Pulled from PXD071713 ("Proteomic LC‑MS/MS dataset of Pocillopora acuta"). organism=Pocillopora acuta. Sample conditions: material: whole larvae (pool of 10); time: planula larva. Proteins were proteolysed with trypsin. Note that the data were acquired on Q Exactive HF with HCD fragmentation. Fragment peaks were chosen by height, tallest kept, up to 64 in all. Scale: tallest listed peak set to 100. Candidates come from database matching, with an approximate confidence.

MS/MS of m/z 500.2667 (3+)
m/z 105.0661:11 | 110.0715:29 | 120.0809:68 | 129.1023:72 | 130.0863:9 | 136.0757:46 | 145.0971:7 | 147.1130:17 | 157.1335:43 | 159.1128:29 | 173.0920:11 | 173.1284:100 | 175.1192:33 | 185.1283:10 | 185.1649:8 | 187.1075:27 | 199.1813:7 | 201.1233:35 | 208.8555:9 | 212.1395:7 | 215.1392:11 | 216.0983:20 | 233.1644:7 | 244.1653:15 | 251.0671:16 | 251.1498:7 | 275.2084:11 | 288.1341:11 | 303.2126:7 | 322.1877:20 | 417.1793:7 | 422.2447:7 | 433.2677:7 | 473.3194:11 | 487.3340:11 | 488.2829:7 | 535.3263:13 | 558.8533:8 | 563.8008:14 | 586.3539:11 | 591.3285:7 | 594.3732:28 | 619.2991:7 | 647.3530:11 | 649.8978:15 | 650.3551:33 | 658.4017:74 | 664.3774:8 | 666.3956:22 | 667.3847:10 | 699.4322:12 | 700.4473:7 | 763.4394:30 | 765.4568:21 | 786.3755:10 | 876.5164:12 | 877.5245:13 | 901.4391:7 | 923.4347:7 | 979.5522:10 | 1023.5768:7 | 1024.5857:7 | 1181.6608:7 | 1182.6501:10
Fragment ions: 147.1130: y1, 244.1653: y2, 187.1075: y3 2+, 650.3551: y11 2+, 563.8008: b10 2+, 129.1023: y1-H2O, 130.0863: y1-NH3
First choice: QAATIEQRDLEPK 0.65
Measured neutral mass: 1497.778 Da
Further peaks fit a co-eluting peptide: VSQGTFLIDIM[Oxidation]KK/3 at m/z 499.28, with 275.2084: y2, 422.2447: y3, 535.3263: y4, 763.4394: y6, 1181.6608: y10